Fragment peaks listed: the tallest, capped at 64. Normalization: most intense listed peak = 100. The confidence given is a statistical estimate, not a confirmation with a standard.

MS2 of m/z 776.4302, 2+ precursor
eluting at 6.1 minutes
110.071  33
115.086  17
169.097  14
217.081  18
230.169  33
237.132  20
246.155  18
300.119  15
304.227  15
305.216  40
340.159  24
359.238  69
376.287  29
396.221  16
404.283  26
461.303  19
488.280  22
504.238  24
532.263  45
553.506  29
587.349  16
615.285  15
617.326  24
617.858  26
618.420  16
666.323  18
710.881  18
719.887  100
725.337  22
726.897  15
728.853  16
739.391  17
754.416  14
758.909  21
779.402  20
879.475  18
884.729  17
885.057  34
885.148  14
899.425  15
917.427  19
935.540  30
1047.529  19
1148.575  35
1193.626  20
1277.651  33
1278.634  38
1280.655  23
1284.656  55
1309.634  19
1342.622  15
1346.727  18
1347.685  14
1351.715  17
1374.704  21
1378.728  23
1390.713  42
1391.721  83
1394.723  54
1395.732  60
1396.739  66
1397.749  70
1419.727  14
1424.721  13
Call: [+304.2071]-VTLTSEEEARL
Assignment confidence: 99%
PTMs: a TMTpro tag on the N-terminus
Elemental formula: C60[13C]7H115N15[15N]2O24
Monoisotopic mass: 1550.8476 Da
Share of listed intensity explained: 21%
Bonds covered: 7 of 10
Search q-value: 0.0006
From protein: L-lactate dehydrogenase A chain (LDHA, P00338)
Organism: Homo sapiens
Specificity: one end was not made by the enzyme
Fragment matches: 359.238 -> y3 | 488.280 -> y4 | 617.326 -> y5 | 1047.529 -> y9 | 1148.575 -> y10 | 404.283 -> b1 | 618.420 -> b3 | 935.540 -> b6 | 1193.626 -> b8 | 710.881 -> b10(2+) | 917.427 -> y8-NH3 | 376.287 -> a1 | 305.216 -> tag ion

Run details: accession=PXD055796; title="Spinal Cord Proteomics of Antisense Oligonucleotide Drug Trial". The sample is from Homo sapiens. Experimental condition: run type: fraction series; material: spinal cord tissue; extract: high-pH reversed-phase peptide fraction; fraction: 54. Enzymatic digestion was performed using trypsin. For these measurements the instrument was Orbitrap Astral and fragmentation was done by HCD.